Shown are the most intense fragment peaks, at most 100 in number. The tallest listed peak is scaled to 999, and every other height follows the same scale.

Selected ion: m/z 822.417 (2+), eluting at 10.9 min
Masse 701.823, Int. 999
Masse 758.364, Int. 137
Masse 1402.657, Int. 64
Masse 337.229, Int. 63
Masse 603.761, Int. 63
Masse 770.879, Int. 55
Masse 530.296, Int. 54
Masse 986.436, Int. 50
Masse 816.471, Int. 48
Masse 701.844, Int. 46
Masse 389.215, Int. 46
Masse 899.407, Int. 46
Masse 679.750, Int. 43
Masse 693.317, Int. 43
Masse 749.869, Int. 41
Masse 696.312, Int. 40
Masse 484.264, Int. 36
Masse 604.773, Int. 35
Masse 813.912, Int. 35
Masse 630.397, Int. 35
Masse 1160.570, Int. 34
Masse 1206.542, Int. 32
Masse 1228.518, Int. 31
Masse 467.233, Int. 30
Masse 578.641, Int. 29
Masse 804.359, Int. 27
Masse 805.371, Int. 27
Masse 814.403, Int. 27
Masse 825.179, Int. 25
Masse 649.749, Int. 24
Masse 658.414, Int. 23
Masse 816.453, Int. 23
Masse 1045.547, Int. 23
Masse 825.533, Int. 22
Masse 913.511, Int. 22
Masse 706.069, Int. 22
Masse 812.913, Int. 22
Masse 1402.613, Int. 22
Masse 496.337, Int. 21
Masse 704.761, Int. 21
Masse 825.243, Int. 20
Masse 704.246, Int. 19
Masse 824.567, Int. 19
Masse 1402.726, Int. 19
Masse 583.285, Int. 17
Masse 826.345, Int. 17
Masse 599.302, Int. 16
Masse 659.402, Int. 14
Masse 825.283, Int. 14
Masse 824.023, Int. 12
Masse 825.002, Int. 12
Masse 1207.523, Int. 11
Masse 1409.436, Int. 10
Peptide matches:
* KIPVGYSANDDAHTR, almost certain
Elemental formula: C70H110N22O24; Calculated mass: 1642.8063 Da; Intensity explained: 59%; Bonds covered: 8 of 14; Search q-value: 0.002; Measured neutral mass: 1642.819 Da; Stretches of unproven order: P3-V4, G5-Y6, N9-D10, A12-R15
Peak identities: y(4)-NH3 467.233 | y(4) 484.264 | y(11)++ 603.761 | y(13)-NH3++ 693.317 | y(6)-H2O 696.312 | y(13)++ 701.823 | y(14)++ 758.364 | p-NH3++ 813.912 | b(8) 816.453 | y(8) 899.407 | y(9) 986.436 | b(10) 1045.547 | b(11) 1160.570 | y(13) 1402.613

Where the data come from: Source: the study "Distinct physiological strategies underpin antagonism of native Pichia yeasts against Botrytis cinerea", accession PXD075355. Species in the dataset: Pichia kudriavzevii and Pichia kluyveri. Experimental condition: material: cells from culture; treatment: mono-culture. Proteins were proteolysed with trypsin. Recorded on timsTOF Pro.